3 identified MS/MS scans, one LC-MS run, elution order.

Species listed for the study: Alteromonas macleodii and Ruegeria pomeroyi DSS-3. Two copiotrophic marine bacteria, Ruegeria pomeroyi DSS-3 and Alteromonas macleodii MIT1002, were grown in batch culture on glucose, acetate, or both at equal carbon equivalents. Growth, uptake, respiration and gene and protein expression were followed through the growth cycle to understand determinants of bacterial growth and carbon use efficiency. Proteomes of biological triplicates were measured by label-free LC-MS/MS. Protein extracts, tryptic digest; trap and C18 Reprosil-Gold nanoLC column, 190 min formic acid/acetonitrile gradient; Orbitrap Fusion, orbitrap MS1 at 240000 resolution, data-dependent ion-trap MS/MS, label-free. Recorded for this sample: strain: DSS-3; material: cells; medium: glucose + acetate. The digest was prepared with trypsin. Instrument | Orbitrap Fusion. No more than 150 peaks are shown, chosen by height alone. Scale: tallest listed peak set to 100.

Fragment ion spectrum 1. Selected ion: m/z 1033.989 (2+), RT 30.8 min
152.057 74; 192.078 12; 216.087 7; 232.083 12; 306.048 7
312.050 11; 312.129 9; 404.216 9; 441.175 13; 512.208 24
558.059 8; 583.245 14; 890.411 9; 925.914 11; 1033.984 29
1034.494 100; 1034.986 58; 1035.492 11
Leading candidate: SSHEAAKGQEHTSVVDDAAK (prob. 90%)
PTMs: none; Explained intensity: 23%; Precursor neutral mass: 2065.963 Da
Labelled peaks:
- 404.216: y4
- 312.129: b3
- 441.175: b4
- 512.208: b5
- 583.245: b6
- 1033.984: parent++

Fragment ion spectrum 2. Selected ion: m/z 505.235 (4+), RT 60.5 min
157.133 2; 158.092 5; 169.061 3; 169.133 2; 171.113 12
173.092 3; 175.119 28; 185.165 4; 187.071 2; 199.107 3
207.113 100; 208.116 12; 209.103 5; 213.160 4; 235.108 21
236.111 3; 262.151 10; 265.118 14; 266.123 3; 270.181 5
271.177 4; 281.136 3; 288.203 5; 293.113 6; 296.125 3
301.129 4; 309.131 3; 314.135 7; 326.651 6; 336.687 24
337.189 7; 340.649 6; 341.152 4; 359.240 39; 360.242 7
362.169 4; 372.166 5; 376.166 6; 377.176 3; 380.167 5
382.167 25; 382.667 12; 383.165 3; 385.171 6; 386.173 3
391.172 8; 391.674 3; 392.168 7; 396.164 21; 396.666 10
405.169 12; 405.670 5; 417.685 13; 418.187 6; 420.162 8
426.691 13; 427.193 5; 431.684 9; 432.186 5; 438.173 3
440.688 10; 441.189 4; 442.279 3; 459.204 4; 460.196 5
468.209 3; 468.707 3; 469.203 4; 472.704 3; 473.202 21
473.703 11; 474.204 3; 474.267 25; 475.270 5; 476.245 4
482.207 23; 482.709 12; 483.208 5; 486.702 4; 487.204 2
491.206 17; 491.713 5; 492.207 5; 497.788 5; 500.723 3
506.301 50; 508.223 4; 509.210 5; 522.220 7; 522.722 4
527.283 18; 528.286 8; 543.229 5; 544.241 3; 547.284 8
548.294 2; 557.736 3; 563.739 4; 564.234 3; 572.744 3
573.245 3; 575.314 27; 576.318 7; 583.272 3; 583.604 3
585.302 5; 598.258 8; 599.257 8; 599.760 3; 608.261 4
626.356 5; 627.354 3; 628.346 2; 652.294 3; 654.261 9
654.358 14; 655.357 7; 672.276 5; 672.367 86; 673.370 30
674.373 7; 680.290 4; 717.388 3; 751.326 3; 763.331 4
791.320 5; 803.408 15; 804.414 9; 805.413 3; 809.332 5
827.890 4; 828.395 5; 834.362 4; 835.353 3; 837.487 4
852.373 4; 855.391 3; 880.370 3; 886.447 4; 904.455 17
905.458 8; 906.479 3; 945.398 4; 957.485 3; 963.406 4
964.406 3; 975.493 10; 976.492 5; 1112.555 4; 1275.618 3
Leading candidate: AYEGGGHAYHATMPTDALR (prob. 99%)
PTMs: none; Explained intensity: 54%; Precursor neutral mass: 2016.911 Da
Labelled peaks:
- 175.119: y1
- 288.203: y2
- 359.240: y3
- 474.267: y4
- 575.314: y5
- 672.367: y6
- 336.687: y6++
- 803.408: y7
- 904.455: y8
- 975.493: y9
- 1112.555: y10
- 1275.618: y11
- 827.890: y16++
- 235.108: b2
- 672.276: b7
- 522.220: b10++
- 557.736: b11++
- 608.261: b12++
- 158.092: y1-NH3
- 271.177: y2-NH3
- 654.358: y6-H2O
- 886.447: y8-H2O
- 957.485: y9-H2O
- 654.261: b7-H2O
- 599.257: b12-H2O++
- 207.113: a2
- 169.061: EG-H2O internal
- 171.113: PT-CO internal
- 173.092: AT internal
- 187.071: EG internal
- 199.107: PT internal
- 209.103: HA internal
- 265.118: YE-CO internal
- 266.123: GHA internal
- 293.113: YE internal
- 296.125: PTD-H2O internal
- 301.129: YH internal
- 309.131: GGGH internal
- 314.135: PTD internal
- 372.166: HAY internal
- 385.171: PTDA internal
- 441.189: HATM internal
- 208.116: a2 isotope
- 236.111: b2 isotope
- 337.189: y6++ isotope
- 360.242: y3 isotope
- 386.173: PTDA internal isotope
- 475.270: y4 isotope
- 522.722: b10++ isotope
- 576.318: y5 isotope
- 599.760: b12-H2O++ isotope
- 655.357: y6-H2O isotope
- 673.370: y6 isotope
- 674.373: y6 2nd isotope
- 804.414: y7 isotope
- 805.413: y7 2nd isotope
- 828.395: y16++ isotope
- 905.458: y8 isotope
- 976.492: y9 isotope
Probable co-eluting peptide: GGRDPDISGLAVDSR [z=3] - y2 262.151, y3 377.176, y4 476.245, y5 547.284, b6 598.258, y7 717.388, b9 855.391

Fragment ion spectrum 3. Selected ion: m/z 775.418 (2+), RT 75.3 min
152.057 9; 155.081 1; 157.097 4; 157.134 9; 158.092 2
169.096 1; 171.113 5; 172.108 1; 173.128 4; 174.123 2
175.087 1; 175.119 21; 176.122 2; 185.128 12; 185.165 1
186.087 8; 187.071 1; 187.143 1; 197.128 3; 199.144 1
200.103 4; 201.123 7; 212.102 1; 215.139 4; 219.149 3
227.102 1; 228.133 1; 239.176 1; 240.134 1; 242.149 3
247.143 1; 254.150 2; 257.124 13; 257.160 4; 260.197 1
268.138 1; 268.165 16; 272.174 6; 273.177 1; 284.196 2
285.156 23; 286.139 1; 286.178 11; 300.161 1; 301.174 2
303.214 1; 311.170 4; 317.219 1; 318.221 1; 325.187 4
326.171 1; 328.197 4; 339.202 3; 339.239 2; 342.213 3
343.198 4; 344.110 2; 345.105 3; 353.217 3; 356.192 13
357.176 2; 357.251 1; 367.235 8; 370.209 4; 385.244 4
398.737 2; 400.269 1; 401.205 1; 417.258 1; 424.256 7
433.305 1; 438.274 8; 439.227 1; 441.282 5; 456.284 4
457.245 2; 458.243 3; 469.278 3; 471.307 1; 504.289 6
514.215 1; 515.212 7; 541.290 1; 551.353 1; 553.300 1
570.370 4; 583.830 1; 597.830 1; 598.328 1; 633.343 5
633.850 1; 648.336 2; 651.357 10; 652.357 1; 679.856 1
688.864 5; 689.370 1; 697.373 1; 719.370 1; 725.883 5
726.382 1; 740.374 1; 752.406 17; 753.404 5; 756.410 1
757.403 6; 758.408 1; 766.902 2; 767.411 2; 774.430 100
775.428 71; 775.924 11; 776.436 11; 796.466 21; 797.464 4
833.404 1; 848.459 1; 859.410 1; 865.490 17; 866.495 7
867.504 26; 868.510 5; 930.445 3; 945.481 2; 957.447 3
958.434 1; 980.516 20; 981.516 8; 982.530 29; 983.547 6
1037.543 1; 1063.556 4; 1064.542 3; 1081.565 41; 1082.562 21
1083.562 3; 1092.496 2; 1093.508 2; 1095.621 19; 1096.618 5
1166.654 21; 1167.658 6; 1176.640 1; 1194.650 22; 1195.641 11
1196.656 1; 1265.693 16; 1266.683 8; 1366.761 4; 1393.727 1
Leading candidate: VGQALTDLTFSNKR (prob. 99%)
PTMs: none; Explained intensity: 38%; Precursor neutral mass: 1548.821 Da
Labelled peaks:
- 175.119: y1
- 303.214: y2
- 417.258: y3
- 504.289: y4
- 651.357: y5
- 752.406: y6
- 865.490: y7
- 980.516: y8
- 1081.565: y9
- 541.290: y9++
- 1194.650: y10
- 597.830: y10++
- 1265.693: y11
- 633.343: y11++
- 697.373: y12++
- 725.883: y13++
- 157.097: b2
- 285.156: b3
- 356.192: b4
- 469.278: b5
- 158.092: y1-NH3
- 848.459: y7-NH3
- 1063.556: y9-H2O
- 1064.542: y9-NH3
- 1176.640: y10-H2O
- 688.864: y12-NH3++
- 553.300: b6-NH3
- 679.856: b13-NH3++
- 257.160: a3
- 328.197: a4
- 441.282: a5
- 766.902: parent-NH3++
- 257.124: GQA internal
- 268.165: ALT-H2O internal
- 286.178: ALT internal
- 370.209: GQAL internal
- 401.205: ALTD internal
- 176.122: y1 isotope
- 598.328: y10++ isotope
- 633.850: y11++ isotope
- 652.357: y5 isotope
- 689.370: y12-NH3++ isotope
- 726.382: y13++ isotope
- 753.404: y6 isotope
- 767.411: parent-NH3++ isotope
- 866.495: y7 isotope
- 981.516: y8 isotope
- 1082.562: y9 isotope
- 1083.562: y9 2nd isotope